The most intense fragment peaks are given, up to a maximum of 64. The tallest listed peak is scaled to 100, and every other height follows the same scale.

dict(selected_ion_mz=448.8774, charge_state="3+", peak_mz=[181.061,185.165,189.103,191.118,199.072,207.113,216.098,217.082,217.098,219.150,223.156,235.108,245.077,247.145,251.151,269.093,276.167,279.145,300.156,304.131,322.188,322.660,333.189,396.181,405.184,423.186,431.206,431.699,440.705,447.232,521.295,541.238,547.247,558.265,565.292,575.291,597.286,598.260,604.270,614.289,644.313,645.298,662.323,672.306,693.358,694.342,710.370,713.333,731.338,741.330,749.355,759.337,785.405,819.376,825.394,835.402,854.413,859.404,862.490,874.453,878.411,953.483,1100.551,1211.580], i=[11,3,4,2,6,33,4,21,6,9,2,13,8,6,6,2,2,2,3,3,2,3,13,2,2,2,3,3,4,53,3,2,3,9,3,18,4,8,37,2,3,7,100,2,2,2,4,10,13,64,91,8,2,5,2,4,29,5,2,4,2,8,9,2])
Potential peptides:
#1 DEFVLHGENER | 0.99
Mods: none
Matched intensity: 26%
Backbone bonds with an ion: 6 of 10
Source protein: DNA-directed RNA polymerase I subunit RPA49 (RPA49, Q01080)
Species: Saccharomyces cerevisiae
Measured neutral mass: 1343.610 Da
Stretches of unproven order: D1-E2, E8-R11
Labelled peaks: 217.082 a2, 245.077 b2, 547.247 y4, 604.270 y5, 741.330 y6, 854.413 y7, 953.483 y8, 1100.551 y9, 1211.580 y10-H2O

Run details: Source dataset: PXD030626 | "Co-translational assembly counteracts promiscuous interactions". The sample is from Saccharomyces cerevisiae. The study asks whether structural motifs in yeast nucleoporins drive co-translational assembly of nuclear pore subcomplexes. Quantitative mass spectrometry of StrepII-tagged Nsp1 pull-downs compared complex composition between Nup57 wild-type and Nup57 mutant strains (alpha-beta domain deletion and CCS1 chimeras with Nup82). The sample: material: affinity pull-down eluate. Proteins were subjected to digestion with trypsin. Measurements were performed with Orbitrap Fusion Lumos as the instrument. Note that fragments of known charge are reported as if singly charged.